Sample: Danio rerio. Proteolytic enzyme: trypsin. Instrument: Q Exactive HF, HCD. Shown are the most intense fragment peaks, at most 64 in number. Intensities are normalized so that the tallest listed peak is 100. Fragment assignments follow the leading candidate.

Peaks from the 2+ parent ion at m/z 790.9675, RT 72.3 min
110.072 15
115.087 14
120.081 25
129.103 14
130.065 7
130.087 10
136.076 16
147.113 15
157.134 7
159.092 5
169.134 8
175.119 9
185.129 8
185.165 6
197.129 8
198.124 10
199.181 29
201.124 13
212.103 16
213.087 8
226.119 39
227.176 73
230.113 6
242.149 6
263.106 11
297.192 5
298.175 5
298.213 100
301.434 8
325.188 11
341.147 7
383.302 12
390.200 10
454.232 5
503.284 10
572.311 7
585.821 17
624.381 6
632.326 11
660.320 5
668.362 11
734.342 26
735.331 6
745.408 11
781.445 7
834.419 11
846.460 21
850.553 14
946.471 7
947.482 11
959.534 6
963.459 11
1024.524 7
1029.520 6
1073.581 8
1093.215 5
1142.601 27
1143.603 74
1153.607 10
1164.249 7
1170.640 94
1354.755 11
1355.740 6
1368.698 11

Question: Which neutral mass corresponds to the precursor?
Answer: It is 1579.920 Da, since (m/z − 1.00728) × 2 gives that value.

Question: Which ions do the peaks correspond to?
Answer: 129.103: y1-H2O, 130.087: y1-NH3, 147.113: y1, 157.134: internal-LA-CO, 185.129: internal-LA, 199.181: a2, 212.103: internal-PN, 227.176: b2, 298.213: b3, 325.188: internal-LPN, 390.200: y3, 503.284: y4, 585.821: y10(2+), 632.326: y5, 668.362: internal-PNITLE, 745.408: y6, 846.460: y7, 959.534: y8, 1073.581: y9, 1153.607: y10-NH3, 1170.640: y10, 1354.755: y12

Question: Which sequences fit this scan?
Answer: {"LLALPNITLEINEK": 0.99}

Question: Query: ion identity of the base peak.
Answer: The identity of the m/z 298.213 peak is b3: the first 3 residues (LLA), charge 1+.

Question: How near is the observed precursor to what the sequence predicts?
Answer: The error is +1.2 ppm, given a calculated m/z of 790.9665.

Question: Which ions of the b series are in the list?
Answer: b2 and b3.

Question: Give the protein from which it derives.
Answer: Interferon-inducible GTPase 5-like isoform X1 (si:ch73-171o20.1, A0AC58I0A0), residues 237 to 250.